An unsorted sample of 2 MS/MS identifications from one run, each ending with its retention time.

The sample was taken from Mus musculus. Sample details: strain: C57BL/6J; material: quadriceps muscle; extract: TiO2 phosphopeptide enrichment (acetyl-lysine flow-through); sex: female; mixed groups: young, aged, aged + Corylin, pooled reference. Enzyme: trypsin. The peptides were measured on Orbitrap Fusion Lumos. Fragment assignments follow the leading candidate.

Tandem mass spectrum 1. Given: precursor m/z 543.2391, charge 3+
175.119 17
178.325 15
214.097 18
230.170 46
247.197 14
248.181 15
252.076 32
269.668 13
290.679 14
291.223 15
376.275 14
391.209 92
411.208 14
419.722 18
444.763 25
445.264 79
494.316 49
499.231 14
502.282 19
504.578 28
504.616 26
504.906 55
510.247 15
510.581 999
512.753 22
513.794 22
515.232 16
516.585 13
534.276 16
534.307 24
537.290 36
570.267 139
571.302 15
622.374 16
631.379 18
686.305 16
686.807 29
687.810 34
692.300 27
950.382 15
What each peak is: [(175.119, "y1 +R"), (290.679, "b3^2 +[TMT6plex]-GHR"), (419.722, "b5^2 +EE"), (512.753, "b7^2 +GE"), (570.267, "b8^2 +D"), (391.209, "y3-H3PO4"), (692.300, "y6-H3PO4"), (950.382, "y8-H3PO4"), (411.208, "b5-NH3^2"), (510.581, "p-H3PO4^3"), (230.170, "tag ion")]
Proposed peptide: [TMT6plex]-GHREEGEDFS[Phospho]R
How sure: 0.99
Other candidates: nothing close
Recorded at 16.5 min

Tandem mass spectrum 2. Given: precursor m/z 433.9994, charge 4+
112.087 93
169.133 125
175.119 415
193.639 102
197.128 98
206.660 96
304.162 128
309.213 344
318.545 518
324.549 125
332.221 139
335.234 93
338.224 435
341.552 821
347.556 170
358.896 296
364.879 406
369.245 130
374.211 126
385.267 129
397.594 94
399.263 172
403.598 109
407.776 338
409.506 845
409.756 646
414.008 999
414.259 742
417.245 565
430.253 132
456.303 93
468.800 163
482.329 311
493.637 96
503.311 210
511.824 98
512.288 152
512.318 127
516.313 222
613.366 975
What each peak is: [(175.119, "y1 +R"), (304.162, "y2 +E"), (417.245, "y3 +L"), (516.313, "y4 +V"), (613.366, "y5 +P"), (193.639, "b1^2 +[TMT6plex]-R"), (335.234, "b4^2 +LLG"), (399.263, "b5^2 +Q"), (318.545, "b6^3 +R"), (374.211, "b7^3 +S[Phospho]"), (512.288, "y9-H3PO4^2"), (482.329, "b2-NH3"), (468.800, "b6-NH3^2"), (511.824, "b7-H3PO4^2"), (409.506, "p-H3PO4^4"), (169.133, "PV-CO internal"), (197.128, "PV internal"), (112.087, "Imm-R-NH3"), (409.756, "p-H3PO4^4 13C")]
Proposed peptide: [TMT6plex]-RLLGQRS[Phospho]PVLER
How sure: 0.99
Other candidates: nothing close
Recorded at 36.9 min